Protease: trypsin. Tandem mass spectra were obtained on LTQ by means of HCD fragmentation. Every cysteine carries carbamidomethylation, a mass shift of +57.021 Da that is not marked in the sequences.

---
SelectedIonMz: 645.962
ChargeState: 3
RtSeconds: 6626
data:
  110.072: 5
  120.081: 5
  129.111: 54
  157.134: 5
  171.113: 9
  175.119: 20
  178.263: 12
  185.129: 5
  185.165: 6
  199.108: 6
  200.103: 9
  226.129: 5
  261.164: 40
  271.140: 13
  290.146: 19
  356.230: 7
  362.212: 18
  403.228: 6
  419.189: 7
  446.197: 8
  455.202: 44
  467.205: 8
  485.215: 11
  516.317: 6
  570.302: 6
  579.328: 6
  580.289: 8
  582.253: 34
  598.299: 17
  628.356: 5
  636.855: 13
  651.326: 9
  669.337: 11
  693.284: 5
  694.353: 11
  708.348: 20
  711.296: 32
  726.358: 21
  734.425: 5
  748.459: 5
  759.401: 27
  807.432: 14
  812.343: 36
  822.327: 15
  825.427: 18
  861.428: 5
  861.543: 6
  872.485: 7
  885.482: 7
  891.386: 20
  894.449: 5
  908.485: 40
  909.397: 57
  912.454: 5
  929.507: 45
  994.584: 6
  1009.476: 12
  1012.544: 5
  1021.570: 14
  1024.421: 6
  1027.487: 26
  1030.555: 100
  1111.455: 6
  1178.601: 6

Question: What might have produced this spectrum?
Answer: EAFHLAGVSDPTEYEDR
Certainty: 0.99

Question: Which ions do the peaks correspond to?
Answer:
y1 175.119
y2 290.146
y3 419.189
y4 582.253
y5 711.296
y6 812.343
y7 909.397
y7^2 455.202
y8 1024.421
y9 1111.455
b4 485.215
b5 598.299
b6 669.337
b7 726.358
b8 825.427
b9 912.454
b10 1027.487
y5-H2O 693.284
y7-H2O 891.386
y7-H2O^2 446.197
b4-H2O 467.205
b5-H2O 580.289
b6-H2O 651.326
b7-H2O 708.348
b9-H2O 894.449
b10-H2O 1009.476
a5 570.302
int LA-CO 157.134
int PT-CO 171.113
int LA 185.129
int PT 199.108
imm(H) 110.072
imm(F) 120.081